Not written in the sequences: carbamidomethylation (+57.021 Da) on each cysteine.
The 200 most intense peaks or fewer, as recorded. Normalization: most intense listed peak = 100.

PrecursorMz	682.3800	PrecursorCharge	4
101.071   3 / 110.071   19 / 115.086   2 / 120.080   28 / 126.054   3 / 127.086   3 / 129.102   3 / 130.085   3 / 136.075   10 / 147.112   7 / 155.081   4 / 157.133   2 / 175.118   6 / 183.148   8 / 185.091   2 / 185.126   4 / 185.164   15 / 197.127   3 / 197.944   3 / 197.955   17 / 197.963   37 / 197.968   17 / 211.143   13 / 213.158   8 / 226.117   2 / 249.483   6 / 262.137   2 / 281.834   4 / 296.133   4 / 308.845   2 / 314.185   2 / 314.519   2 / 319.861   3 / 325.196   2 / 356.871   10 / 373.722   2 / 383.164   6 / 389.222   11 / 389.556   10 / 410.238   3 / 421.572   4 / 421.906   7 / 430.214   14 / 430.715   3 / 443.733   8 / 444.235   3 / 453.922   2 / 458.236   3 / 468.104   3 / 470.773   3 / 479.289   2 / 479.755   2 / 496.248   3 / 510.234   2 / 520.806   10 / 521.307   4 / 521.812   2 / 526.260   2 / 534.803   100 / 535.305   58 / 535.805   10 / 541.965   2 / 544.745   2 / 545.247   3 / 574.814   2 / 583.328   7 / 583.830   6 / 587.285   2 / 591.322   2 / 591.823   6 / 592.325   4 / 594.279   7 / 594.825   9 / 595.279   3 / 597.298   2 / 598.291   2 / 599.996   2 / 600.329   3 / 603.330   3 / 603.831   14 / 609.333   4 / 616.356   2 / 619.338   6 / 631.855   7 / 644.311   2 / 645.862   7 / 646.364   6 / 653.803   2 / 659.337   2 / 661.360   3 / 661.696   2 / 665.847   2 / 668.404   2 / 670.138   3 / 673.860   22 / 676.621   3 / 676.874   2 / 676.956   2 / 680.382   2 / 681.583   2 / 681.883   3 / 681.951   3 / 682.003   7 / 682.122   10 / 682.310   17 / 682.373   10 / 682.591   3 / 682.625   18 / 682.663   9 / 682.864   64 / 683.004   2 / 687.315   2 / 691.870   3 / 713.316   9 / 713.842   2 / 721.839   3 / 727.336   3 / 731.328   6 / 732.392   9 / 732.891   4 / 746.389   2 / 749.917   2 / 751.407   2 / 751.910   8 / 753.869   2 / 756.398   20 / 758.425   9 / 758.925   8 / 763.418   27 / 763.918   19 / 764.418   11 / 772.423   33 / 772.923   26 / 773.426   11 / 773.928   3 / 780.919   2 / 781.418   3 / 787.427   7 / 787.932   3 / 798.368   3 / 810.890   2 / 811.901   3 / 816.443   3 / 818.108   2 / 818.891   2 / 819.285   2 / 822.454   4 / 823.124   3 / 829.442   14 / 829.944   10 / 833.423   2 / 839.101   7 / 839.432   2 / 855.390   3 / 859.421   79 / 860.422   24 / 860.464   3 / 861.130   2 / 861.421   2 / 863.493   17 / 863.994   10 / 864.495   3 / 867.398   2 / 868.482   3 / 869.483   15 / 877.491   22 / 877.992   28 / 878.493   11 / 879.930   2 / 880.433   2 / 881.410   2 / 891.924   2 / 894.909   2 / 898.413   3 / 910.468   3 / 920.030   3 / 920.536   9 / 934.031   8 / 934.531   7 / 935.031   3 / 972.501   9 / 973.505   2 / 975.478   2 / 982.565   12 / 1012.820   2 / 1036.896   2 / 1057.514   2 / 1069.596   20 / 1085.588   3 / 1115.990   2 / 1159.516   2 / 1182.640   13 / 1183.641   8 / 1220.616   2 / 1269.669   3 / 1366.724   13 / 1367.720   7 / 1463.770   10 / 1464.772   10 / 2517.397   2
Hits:
#1 RRAPAPPPPQPPPPSPLIPNRTEDK selected as M+1, good
Modifications: none; Chemical formula: C122H197N37O34; Calculated mass: 2724.4824 Da; Backbone bonds with an ion: 17 of 24; From protein: Protein cordon-bleu (COBL, O75128); Organism: Homo sapiens
Ion assignments: 101.071 Q immonium | 129.102 y_1-H2O | 130.085 y_1-NH3 | 147.112 y_1 | 183.148 internal PL-CO | 185.091 internal PS | 211.143 internal PL | 226.117 internal PQ | 249.483 b_7^3+ | 262.137 y_2 | 281.834 b_8^3+ | 314.185 b_9^3+ | 314.519 b_9^3+ 13C | 325.196 b_6^2+ | 356.871 b_10^3+ | 373.722 b_7^2+ | 389.222 b_11^3+ | 389.556 b_11^3+ 13C | 421.572 b_12^3+ | 421.906 b_12^3+ 13C | 430.214 y_7^2+ | 430.715 y_7^2+ 13C | 453.922 b_13^3+ | 470.773 b_9^2+ | 534.803 b_10^2+ | 535.305 b_10^2+ 13C | 535.805 b_10^2+ 13C2 | 574.814 b_11-NH3^2+ | 583.328 b_11^2+ | 583.830 b_11^2+ 13C | 591.823 y_10^2+ | 592.325 y_10^2+ 13C | 598.291 internal PNRTE | 631.855 b_12^2+ | 680.382 b_13^2+ | 682.122 p^4+ | 682.373 p^4+ 13C | 682.625 p^4+ 13C2 | 713.316 internal PNRTED | 732.392 y_13^2+ | 732.891 y_13^2+ 13C | 763.418 b_15-H2O^2+ | 763.918 b_15-H2O^2+ 13C | 764.418 b_15-H2O^2+ 13C2 | 772.423 b_15^2+ | 772.923 b_15^2+ 13C | 773.426 b_15^2+ 13C2 | 773.928 b_15^2+ 13C3 | 780.919 y_14^2+ | 781.418 y_22^3+ | 829.442 y_15^2+ | 829.944 y_15^2+ 13C | 859.421 y_7 | 860.422 y_7 13C | 860.464 b_24^3+ | 861.421 y_7 13C2 | 868.482 b_17-H2O^2+ | 877.491 b_17^2+ | 877.992 b_17^2+ 13C | 878.493 b_17^2+ 13C2 | 934.031 b_18^2+ | 934.531 b_18^2+ 13C | 935.031 b_18^2+ 13C2 | 972.501 y_8 | 973.505 y_8 13C | 982.565 b_19^2+ | 1085.588 y_9 | 1182.640 y_10 | 1183.641 y_10 13C | 1269.669 y_11 | 1366.724 y_12 | 1367.720 y_12 13C | 1463.770 y_13 | 1464.772 y_13 13C

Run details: Sample from Homo sapiens. Experimental condition: strain: HEK293; material: cells; method: SILAC labelling; fraction: 07. Proteins were cut into peptides with trypsin. The peptide ions were fragmented by HCD.